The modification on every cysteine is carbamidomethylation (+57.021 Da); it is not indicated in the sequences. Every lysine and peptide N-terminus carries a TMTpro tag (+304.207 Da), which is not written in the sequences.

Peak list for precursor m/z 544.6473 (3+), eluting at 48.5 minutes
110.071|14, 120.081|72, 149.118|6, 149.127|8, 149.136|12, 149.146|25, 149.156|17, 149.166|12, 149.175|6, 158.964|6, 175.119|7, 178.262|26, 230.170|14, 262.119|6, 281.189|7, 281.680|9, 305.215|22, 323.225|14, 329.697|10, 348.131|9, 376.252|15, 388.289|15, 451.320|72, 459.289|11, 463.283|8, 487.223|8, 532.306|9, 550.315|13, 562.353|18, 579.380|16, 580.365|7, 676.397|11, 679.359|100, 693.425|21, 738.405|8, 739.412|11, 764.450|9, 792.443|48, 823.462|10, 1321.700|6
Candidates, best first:
1. ASSELFNQK 99%
Modified residues: only the fixed ones | Formula: C60[13C]14H120N14[15N]4O22 | Monoisotopic mass: 1630.9176 Da | Mass error: +1.5 ppm | Share of listed intensity explained: 64% | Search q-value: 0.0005 | From protein: Hydroxymethylglutaryl-CoA synthase, cytoplasmic (Hmgcs1, Q8JZK9) | Location: 322-330 | Taxon: Mus musculus | Measured neutral mass: 1630.920 Da
Labelled peaks: 120.081 = F immonium | 262.119 = int. FN | 281.680 = y2-NH3^2 | 305.215 = intact tag | 376.252 = b1 | 451.320 = y1 | 463.283 = b2 | 532.306 = b3-H2O | 550.315 = b3 | 562.353 = y2-NH3 | 579.380 = y2 | 676.397 = y3-NH3 | 679.359 = b4 | 693.425 = y3 | 764.450 = a5 | 792.443 = b5 | 823.462 = y4-NH3

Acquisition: The sample is from Mus musculus. Experimental condition: material: heart. Digestion enzyme: trypsin. How were the spectra acquired? On Orbitrap Fusion Lumos, using HCD.